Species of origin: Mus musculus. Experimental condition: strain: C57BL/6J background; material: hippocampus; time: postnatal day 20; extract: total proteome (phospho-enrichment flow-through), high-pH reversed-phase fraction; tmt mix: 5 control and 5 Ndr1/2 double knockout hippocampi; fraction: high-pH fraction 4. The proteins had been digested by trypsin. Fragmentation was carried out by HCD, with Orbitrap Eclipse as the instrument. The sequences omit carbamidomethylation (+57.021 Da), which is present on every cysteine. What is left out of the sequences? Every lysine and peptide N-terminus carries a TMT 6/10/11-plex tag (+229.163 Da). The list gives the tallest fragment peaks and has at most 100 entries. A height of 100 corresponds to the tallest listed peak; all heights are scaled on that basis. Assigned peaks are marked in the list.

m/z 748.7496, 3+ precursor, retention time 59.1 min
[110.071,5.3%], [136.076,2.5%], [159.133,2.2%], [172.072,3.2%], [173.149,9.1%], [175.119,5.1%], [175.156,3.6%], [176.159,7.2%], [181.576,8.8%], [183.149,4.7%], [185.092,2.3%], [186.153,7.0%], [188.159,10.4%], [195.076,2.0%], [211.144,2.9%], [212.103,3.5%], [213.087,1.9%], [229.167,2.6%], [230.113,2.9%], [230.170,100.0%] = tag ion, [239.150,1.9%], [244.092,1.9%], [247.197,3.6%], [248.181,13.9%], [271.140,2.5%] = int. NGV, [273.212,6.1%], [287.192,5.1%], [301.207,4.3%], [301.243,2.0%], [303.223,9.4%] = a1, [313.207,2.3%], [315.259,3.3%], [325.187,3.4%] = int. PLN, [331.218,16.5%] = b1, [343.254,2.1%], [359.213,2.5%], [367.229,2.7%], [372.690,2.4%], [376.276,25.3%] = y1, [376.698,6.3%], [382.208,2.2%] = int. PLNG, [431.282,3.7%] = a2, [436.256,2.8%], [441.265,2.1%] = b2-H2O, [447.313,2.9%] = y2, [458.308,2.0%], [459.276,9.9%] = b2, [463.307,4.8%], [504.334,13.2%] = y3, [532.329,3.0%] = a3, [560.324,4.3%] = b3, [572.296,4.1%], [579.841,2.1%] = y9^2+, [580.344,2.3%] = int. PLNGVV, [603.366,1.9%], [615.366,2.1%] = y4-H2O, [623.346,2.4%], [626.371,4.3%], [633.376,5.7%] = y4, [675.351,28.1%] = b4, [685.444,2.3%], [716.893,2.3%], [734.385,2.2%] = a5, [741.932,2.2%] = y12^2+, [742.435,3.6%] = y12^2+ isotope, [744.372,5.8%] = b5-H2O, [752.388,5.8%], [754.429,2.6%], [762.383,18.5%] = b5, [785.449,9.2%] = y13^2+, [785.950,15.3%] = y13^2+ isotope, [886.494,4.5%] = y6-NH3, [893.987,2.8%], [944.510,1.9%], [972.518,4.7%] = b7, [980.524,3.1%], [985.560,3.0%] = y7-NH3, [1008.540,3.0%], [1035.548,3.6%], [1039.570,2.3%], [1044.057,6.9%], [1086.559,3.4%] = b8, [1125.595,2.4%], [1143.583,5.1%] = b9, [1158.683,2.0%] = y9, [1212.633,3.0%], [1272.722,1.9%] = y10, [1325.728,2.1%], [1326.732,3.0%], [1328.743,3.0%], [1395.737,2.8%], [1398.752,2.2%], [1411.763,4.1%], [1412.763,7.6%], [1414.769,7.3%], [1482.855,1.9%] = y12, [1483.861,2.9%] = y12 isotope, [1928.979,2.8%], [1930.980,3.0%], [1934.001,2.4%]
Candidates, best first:
1) TQTDSPLNGVVRNEGAK: 0.99
PTMs: only the fixed ones
Monoisotopic mass: 2243.2276 Da
Backbone bonds with an ion: 12 of 16
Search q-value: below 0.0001
Protein match: Vascular cell adhesion protein 1 (Vcam1, P29533)
Position in protein: 349-365
Stretches of unproven order: P6-L7, V10-N13
Probably mixed in: HGAGAEISTVNPEQYSK [z=3] - y2 = 463.307, b5 = 623.346, y3 = 626.371, b6 = 752.388, y4 = 754.429, y6 = 980.524